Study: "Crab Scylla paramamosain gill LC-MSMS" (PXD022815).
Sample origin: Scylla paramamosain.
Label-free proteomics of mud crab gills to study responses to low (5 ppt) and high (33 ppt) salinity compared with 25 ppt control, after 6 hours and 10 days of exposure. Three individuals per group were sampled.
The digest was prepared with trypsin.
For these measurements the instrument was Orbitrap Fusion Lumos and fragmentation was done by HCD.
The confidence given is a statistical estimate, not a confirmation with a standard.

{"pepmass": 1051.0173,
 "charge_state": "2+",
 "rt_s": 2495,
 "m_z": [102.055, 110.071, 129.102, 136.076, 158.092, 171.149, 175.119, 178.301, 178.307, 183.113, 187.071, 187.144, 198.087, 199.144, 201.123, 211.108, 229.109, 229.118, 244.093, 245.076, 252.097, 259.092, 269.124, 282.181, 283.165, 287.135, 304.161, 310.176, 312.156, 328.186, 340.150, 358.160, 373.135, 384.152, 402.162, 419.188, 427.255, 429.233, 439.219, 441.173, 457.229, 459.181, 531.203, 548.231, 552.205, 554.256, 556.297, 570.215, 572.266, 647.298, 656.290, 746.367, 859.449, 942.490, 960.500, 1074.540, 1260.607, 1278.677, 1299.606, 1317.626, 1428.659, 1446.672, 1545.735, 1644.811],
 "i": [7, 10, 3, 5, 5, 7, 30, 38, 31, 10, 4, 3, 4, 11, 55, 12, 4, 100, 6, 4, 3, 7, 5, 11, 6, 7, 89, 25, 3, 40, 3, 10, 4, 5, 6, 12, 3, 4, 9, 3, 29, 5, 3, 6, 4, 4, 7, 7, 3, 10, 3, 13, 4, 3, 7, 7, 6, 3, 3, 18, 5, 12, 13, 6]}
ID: EVVEVVEGGENTIVVEDER - almost certain
Elemental formula: C88H145N23O36; Error: -1.1 ppm; Stretches of unproven order: E1-V2, G9-E10
What each peak is:
m/z 102.055: a1
m/z 158.092: y1-NH3
m/z 171.149: VV-CO internal
m/z 175.119: y1
m/z 187.071: EG internal
m/z 199.144: VV internal
m/z 201.123: a2
m/z 211.108: b2-H2O
m/z 229.118: b2
m/z 244.093: EN internal
m/z 245.076: ED internal
m/z 287.135: y2-NH3
m/z 304.161: y2
m/z 310.176: b3-H2O
m/z 328.186: b3
m/z 373.135: EGGE internal
m/z 402.162: y3-NH3
m/z 419.188: y3
m/z 427.255: VVEV internal
m/z 429.233: a4
m/z 439.219: b4-H2O
m/z 457.229: b4
m/z 531.203: y4-NH3
m/z 548.231: y4
m/z 556.297: b5
m/z 647.298: y5
m/z 746.367: y6
m/z 859.449: y7
m/z 942.490: y8-H2O
m/z 960.500: y8
m/z 1074.540: y9
m/z 1260.607: y11
m/z 1299.606: y12-H2O
m/z 1317.626: y12
m/z 1428.659: y13-H2O
m/z 1446.672: y13
m/z 1545.735: y14
m/z 1644.811: y15